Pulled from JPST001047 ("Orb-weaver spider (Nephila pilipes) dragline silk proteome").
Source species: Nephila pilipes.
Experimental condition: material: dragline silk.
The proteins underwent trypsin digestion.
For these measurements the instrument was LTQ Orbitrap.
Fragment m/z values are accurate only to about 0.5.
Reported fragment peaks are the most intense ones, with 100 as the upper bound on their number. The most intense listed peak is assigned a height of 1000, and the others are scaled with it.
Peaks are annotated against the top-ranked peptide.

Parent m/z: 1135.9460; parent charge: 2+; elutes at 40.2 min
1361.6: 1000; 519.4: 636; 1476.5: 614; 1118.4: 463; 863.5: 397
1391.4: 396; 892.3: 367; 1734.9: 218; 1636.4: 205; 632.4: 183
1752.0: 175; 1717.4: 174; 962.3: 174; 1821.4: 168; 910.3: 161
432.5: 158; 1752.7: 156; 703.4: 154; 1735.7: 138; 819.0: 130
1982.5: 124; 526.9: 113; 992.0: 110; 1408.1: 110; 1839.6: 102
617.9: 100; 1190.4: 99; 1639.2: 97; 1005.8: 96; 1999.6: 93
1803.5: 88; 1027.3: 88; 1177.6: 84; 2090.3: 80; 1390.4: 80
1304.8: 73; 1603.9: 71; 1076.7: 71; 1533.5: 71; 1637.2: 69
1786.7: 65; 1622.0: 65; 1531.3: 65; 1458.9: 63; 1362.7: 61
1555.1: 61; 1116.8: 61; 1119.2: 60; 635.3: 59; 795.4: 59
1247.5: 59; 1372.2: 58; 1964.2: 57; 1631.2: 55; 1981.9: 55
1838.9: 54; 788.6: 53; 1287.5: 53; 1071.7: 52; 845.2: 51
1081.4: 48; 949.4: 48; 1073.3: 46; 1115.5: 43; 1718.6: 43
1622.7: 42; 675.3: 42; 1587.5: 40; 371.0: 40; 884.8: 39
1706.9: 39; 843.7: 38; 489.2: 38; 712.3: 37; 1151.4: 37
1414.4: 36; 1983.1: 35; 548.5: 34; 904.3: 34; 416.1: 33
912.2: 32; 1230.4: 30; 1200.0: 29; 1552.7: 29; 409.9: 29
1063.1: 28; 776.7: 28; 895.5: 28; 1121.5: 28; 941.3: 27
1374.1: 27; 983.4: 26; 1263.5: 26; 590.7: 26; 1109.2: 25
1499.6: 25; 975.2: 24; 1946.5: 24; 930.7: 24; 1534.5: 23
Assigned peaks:
y4	519.4
y5 +I	632.4
y6 +A	703.4
y7 +C(+57.02)	863.5
y8 +V	962.3
y11 +GGN	1190.4
y12 +G	1247.5
y14 +GG	1361.6
y15 +N(+0.98)	1476.5
y16 +C(+57.02)	1636.4
y16(2+)	819.0
y19(2+) +SC(+57.02)V	992.0
b5	635.3
b6 +C(+57.02)	795.4
b7 +N(+0.98)	910.3
b10 +GGG	1081.4
b17	1752.7
b18 +S	1839.6
b19 +C(+57.02)	1999.6
y7-H2O	845.2
y10-H2O	1115.5
y12-NH3	1230.4
y13-NH3	1287.5
b7-H2O	892.3
b8-H2O	949.4
b14-H2O	1390.4
b14-NH3	1391.4
y19 or b19-NH3	1982.5
y14 isotope	1362.7
Call: QC(+57.02)SC(+57.02)VC(+57.02)N(+0.98)GGGGGNVC(+57.02)AISC(+57.02)PR - secure, 99%
Modifications: carbamidomethylation on C2, carbamidomethylation on C4, carbamidomethylation on C6, deamidation on N7, carbamidomethylation on C15 and carbamidomethylation on C19; Monoisotopic mass: 2269.8755 Da; Precursor mass error: +0.9 ppm; Explained intensity: 55%; Cleavages seen: 13 of 20; Organism: Nephila pilipes; Order not shown by the fragments: Q1-C2, S3-V5, G11-N13, P20-R21